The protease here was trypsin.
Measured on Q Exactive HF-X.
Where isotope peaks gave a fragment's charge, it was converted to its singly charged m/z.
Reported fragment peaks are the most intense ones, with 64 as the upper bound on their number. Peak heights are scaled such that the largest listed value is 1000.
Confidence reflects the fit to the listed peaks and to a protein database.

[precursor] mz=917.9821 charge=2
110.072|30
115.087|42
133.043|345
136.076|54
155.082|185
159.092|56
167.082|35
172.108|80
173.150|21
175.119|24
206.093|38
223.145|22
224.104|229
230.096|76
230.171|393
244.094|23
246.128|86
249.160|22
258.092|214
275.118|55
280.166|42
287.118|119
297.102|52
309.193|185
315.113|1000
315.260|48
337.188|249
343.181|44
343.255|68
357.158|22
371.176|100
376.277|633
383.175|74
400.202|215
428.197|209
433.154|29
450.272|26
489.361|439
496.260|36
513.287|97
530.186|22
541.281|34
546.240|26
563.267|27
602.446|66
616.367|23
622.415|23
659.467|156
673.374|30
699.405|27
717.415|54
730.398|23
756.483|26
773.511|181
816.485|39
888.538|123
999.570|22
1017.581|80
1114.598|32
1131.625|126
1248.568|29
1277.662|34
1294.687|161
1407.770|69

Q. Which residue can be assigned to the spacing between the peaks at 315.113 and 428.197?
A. It works out to 113.084, which fits leucine or isoleucine (L/I) (residue mass 113.084).

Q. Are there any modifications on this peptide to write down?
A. Yes, it carries carbamidomethylation on C3 and a TMT 6/10/11-plex tag on K14.

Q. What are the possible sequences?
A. GPC(cam)IIYNEDNGIIK(tmt)
How sure: 0.99

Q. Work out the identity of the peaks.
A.
b3 315.11
y1 376.28
y2 489.36
cleaved tag 230.17
imm. C(cam) 133.04
a4 400.20
int PC(cam) 258.09
b4 428.20
b2 155.08
y5 773.51
y9 1294.69
y4 659.47
y8 1131.63
y6 888.54
a3 287.12
int PC(cam)I 371.18
a5 513.29
y7 1017.58
int PC(cam)-CO 230.10
y10 1407.77
y3 602.45
imm. Y 136.08
b3-H2O 297.10
y9-NH3 1277.66
b5 541.28
y8-NH3 1114.60
y5-NH3 756.48
int NE 244.09
y7-H2O 999.57

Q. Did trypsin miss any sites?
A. None present.

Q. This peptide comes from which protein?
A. Large ribosomal subunit protein uL4 (RPL4, P36578), residues 206 to 219.

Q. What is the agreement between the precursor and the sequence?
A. Theory gives m/z 917.9822; the error is then -0.1 ppm.